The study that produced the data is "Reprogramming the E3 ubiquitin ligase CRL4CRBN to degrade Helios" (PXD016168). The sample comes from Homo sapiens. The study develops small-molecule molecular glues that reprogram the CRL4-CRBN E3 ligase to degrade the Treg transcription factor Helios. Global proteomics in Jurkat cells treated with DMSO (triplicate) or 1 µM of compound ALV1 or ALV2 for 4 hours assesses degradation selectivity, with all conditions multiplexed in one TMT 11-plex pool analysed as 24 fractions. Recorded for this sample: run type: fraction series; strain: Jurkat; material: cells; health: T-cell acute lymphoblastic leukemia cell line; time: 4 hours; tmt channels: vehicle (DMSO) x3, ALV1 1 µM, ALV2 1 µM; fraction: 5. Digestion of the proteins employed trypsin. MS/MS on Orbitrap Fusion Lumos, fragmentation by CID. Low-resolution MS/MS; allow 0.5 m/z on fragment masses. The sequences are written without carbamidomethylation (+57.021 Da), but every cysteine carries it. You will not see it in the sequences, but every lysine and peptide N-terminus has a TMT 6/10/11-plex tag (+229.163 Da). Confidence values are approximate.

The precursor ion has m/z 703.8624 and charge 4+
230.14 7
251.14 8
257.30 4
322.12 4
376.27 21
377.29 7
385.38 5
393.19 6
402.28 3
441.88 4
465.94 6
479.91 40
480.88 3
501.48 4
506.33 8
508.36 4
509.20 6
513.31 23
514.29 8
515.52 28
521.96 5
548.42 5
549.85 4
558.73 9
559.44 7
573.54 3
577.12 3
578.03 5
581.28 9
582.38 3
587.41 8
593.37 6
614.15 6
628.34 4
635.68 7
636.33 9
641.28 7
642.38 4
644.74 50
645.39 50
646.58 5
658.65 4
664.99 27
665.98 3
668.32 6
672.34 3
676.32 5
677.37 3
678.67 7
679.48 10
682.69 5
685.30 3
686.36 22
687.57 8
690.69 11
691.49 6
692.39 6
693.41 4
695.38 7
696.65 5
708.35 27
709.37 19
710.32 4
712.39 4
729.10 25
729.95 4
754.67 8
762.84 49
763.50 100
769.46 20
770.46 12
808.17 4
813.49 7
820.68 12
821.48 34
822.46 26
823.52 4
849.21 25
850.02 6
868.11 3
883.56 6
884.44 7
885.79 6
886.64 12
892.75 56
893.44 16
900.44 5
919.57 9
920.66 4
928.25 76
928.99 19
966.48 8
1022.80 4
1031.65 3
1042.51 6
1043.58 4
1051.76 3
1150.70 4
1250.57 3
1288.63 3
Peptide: YLSDLHASGDPAWQCIGAQHK (prob. 99%)
Formula: C119[13C]8H192N32[15N]2O36S
Calculated monoisotopic mass: 2811.4168 Da
Mass error: +1.3 ppm
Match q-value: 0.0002
Matched peaks: {"928.25": "y15^2", "892.75": "y14^2", "644.74": "b10^2", "762.84": "y11^2", "479.91": "b6^2", "821.48": "b5", "515.52": "b7^2", "708.35": "b4", "664.99": "y16^3", "729.10": "b12^2", "849.21": "y13^2", "513.31": "y2", "376.27": "y1", "769.46": "y5", "770.46": "y5 iso1", "820.68": "y12^2", "558.73": "b8^2", "514.29": "y2 iso1", "506.33": "b2", "695.38": "y4-NH3", "377.29": "y1 iso1", "393.19": "b1", "593.37": "b3", "1042.51": "y7", "712.39": "y4", "1043.58": "y7 iso1", "1288.63": "b10"}